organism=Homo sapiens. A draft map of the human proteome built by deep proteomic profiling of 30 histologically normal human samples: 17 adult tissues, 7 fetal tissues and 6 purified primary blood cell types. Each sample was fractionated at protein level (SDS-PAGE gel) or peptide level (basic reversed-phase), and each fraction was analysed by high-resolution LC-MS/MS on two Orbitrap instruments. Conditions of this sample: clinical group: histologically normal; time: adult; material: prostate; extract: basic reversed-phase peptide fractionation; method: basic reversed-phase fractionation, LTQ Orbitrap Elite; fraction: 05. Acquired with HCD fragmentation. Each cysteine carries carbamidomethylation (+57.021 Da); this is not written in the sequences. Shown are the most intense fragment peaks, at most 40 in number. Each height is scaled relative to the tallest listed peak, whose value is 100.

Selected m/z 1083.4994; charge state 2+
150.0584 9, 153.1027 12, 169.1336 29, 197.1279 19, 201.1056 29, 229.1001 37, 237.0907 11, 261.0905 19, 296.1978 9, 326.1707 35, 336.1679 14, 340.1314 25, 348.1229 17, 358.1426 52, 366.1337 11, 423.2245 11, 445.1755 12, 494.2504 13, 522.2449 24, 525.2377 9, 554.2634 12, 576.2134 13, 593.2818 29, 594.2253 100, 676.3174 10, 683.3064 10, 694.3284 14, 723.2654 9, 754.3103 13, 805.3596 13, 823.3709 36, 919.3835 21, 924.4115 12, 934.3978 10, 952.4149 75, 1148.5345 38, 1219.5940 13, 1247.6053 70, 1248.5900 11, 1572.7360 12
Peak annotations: 150.06: y1, 169.13: int PV-CO, 197.13: int PV, 201.11: int PM-CO, 229.10: int PM, 237.09: y2, 261.09: int ME, 296.20: int PVV, 326.17: int EPV, 336.17: b3, 340.13: int EPM-H2O, 348.12: y3-H2O, 358.14: int EPM, 366.13: y3, 423.22: int PVEP, 445.18: int PMES, 494.25: a4, 522.24: b4, 525.24: b9++, 554.26: int PVEPM, 576.21: y5-H2O, 593.28: b5, 594.23: y5, 676.32: b6-H2O, 683.31: int PVEPME, 694.33: b6, 723.27: y6, 805.36: b7-H2O, 823.37: b7, 919.38: y8, 934.40: b8-H2O, 952.41: b8, 1148.53: b10, 1247.61: b11
Leading candidate: PTHWATEEPVVPVEPMESM [confident]
Theoretical neutral mass: 2164.9809 Da | Matched intensity: 92% | Cleavages seen: 14 of 18 | Observed mass: 2164.984 Da